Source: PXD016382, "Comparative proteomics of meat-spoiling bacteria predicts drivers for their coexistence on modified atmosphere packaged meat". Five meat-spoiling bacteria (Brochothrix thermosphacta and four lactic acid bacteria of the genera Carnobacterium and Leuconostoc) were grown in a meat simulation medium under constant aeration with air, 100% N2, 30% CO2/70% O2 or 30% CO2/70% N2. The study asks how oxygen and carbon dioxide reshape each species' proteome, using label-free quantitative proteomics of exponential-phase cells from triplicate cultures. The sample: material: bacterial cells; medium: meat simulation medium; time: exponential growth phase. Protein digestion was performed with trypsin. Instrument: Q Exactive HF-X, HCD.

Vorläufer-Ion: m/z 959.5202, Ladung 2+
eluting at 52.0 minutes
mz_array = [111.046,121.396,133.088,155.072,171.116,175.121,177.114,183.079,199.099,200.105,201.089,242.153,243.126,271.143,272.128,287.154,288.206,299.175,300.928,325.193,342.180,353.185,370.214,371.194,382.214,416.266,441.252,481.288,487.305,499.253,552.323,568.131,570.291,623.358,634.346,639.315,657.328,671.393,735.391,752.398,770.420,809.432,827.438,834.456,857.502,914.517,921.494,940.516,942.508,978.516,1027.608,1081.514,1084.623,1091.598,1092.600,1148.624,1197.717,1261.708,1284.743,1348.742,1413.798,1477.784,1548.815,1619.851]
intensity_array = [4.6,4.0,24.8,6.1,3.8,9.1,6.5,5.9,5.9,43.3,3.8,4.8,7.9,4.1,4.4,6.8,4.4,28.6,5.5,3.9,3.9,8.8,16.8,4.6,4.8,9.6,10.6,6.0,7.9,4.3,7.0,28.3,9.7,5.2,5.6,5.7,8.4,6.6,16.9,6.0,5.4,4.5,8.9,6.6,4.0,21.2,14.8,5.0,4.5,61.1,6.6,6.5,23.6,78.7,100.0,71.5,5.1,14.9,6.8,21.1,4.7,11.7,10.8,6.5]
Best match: AQVAAESLGLGSVTM[Oxidation]AGALR, confident, 99%
Modified residues: oxidation on M15
Precursor mass error: +14.0 ppm
Matched intensity: 81%
Backbone bonds with an ion: 17 of 19
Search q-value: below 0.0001
Order not shown by the fragments: A1-Q2, G17-A18
Identified fragments: 175.121: y1, 288.206: y2, 416.266: y4, 487.305: y5, 634.346: y6, 735.391: y7, 834.456: y8, 921.494: y9, 978.516: y10, 1091.598: y11, 1148.624: y12, 1261.708: y13, 1348.742: y14, 1477.784: y15, 1548.815: y16, 1619.851: y17, 200.105: b2, 299.175: b3, 370.214: b4, 441.252: b5, 570.291: b6, 657.328: b7, 770.420: b8, 827.438: b9, 940.516: b10, 671.393: y7-CH4SO, 914.517: y10-CH4SO, 1027.608: y11-CH4SO, 1084.623: y12-CH4SO, 1197.717: y13-CH4SO, 1284.743: y14-CH4SO, 183.079: b2-NH3, 353.185: b4-NH3, 639.315: b7-H2O, 752.398: b8-H2O, 809.432: b9-H2O, 171.116: int VA, 201.089: int AE, 242.153: int VAA, 272.128: int AAE, 1092.600: y11 M+1